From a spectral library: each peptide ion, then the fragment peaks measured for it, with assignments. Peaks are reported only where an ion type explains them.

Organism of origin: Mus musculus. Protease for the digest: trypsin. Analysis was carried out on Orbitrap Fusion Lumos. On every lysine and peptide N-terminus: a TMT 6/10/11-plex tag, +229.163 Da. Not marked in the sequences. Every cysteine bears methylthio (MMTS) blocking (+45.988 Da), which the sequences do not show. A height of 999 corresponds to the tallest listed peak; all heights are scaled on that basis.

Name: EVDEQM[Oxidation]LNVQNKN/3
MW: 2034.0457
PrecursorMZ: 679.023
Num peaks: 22
230.170 699 tag ion
359.213 110 b1
458.281 211 b2
472.308 125 y2-18
490.319 264 y2
573.308 654 b3
587.334 129 y3-17
600.365 92 QNK internal
604.362 532 y3
702.351 397 b4
715.394 288 y4-17
732.421 596 y4
802.415 106 a5
814.463 95 y5-17
830.409 999 b5
831.488 292 y5
913.447 171 b6-64
928.506 167 y6-17
945.532 260 y6
960.418 85 b6-17
977.445 480 b6
1204.568 91 b8
Probability: 99%